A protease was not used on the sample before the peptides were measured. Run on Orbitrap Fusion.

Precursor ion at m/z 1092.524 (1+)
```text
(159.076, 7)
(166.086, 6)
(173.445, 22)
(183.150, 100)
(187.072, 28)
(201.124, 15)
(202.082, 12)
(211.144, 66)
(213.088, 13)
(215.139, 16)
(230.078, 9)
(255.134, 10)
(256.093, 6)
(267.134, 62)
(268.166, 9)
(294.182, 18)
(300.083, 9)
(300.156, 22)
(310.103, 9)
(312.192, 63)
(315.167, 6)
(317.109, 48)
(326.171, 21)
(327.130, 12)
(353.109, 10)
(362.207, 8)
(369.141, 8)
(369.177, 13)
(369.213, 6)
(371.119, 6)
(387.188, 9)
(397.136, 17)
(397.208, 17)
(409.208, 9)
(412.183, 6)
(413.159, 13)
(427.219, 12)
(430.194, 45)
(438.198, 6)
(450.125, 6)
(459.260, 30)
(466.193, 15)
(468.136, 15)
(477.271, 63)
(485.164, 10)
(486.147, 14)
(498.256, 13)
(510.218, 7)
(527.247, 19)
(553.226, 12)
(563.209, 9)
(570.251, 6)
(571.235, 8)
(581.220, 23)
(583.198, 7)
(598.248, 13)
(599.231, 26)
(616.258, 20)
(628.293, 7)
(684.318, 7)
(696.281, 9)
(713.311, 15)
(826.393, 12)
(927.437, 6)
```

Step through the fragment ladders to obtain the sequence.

The uncharged mass of the precursor at m/z 1092.524 (1+) is 1091.517 Da.

y series from the C-terminal end, starting value H2O + H+ (19.018):
y1 166.086: +147.068 = F
y2 267.134: +101.048 = T
y4 477.271: +210.137 = a gap (could be L/I + P, in either order)
Last y -> MH+ (whole peptide): 615.25 = residues not identified by this step

We read the b series from the N-terminus, starting from a proton (1.007):
b? 187.072: +186.065 = a gap (could be W, or A + D, or E + G, in either order)
b? 300.156: +113.084 = L/I
b? 387.188: +87.032 = S
b? 616.258: +229.070 = a gap (could be D + N, in either order)
b? 713.311: +97.053 = P
b? 826.393: +113.082 = L/I
b? 927.437: +101.044 = T
From the last b ion to the whole peptide (MH+, less water): 147.08 = F

The steps fix <gap 186.065>LS<gap 229.070>PLTF, where a mass stands for residues that they leave open. Any L could be I.

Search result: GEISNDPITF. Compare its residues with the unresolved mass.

GE accounts for the 186.065 gap (calc. 186.064).
ND accounts for the 229.070 gap (calc. 229.070).
The whole peptide comes to 1091.514 Da, against 1091.517 measured.

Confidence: 0.99
Peak labels: [(159.076, "a2"), (166.086, "y1"), (187.072, "b2"), (267.134, "y2"), (294.182, "internal-PIT-18"), (300.156, "b3"), (312.192, "internal-PIT"), (315.167, "internal-ISN"), (317.109, "internal-SND"), (326.171, "internal-DPI"), (327.130, "internal-NDP"), (362.207, "y3-18"), (387.188, "b4"), (427.219, "internal-DPIT"), (430.194, "internal-ISND"), (459.260, "y4-18"), (477.271, "y4"), (598.248, "b6-18"), (599.231, "b6-17"), (616.258, "b6"), (696.281, "b7-17"), (713.311, "b7"), (826.393, "b8"), (927.437, "b9")]